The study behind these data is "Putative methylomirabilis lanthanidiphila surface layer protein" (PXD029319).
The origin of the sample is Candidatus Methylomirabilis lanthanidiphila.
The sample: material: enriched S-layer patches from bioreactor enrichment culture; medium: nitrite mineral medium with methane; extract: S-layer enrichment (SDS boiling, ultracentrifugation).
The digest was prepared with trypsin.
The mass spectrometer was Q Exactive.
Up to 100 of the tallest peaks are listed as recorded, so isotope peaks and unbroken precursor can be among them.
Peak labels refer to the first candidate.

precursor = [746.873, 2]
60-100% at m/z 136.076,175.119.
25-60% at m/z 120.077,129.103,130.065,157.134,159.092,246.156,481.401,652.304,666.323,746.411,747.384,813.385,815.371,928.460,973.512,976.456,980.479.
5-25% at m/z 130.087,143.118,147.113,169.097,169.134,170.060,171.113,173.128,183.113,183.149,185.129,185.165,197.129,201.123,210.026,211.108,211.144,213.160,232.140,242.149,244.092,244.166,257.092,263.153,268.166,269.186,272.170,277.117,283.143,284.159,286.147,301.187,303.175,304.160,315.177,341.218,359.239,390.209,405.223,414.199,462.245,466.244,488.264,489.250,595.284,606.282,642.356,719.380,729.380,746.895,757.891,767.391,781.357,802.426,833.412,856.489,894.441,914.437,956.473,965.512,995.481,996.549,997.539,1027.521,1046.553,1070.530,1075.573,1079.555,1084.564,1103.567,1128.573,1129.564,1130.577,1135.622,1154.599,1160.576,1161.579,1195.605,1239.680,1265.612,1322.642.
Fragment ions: 175.119 -> y1 +R | 390.209 -> y3 +QS | 606.282 -> y5 +TD | 833.412 -> y7 +NL | 980.479 -> y8 +F | 1079.555 -> y9 +V | 1265.612 -> y11 +GE | 1322.642 -> y12 +G | 171.113 -> b2 +GL | 414.199 -> b5 +GGE | 143.118 -> a2
Possible identities:
#1 GLGGEVFNLTDQSR - strong, 90%
Chemical formula: C63H101N19O23 | Share of listed intensity explained: 13% | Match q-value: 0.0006 | Source protein: NAD-dependent epimerase/dehydratase (MELA_02016, A0A564ZJW2)